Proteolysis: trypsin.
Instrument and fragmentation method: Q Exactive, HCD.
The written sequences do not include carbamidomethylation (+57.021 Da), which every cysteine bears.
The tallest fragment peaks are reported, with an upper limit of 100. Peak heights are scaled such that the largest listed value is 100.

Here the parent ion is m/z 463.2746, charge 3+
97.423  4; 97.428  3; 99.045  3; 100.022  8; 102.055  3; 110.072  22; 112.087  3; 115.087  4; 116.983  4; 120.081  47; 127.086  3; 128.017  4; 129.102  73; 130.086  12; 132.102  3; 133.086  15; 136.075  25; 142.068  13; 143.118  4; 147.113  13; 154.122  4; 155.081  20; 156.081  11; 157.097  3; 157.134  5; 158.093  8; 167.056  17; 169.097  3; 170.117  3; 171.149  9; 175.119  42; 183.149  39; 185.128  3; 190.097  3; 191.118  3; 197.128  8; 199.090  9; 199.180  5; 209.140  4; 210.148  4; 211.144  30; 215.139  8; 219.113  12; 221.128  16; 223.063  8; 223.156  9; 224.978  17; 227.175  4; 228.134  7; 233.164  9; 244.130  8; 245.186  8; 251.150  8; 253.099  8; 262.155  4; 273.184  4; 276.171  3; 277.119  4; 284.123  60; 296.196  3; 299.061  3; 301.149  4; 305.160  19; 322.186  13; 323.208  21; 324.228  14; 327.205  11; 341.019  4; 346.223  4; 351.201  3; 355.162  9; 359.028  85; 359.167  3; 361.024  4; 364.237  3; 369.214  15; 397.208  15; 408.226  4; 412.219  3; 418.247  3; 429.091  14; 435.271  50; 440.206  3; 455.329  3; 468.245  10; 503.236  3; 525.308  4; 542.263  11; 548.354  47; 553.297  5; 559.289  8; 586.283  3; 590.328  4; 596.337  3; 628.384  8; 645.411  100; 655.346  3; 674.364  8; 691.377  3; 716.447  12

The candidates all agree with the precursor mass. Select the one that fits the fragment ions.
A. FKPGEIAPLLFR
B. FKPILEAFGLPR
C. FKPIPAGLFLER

A fits best. Tally of matched b and y ions: 9 for A, 2 for B and 2 for C.

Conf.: high
Labelled peaks:
ion	m/z
E immonium	102.055
R-17 immonium	112.087
F immonium	120.081
y1-17	158.093
y1	175.119
b2	276.171
internal-PGE	284.123
y2-17	305.160
y2	322.186
y5(2+)	323.208
internal-PLL	324.228
internal-PGEI	397.208
b8-17(2+)	412.219
y3-17	418.247
y3	435.271
internal-PGEIA	468.245
b10-17(2+)	525.308
b5-17	542.263
y4	548.354
b5	559.289
y5-17	628.384
y5	645.411
b6-17	655.346
y6	716.447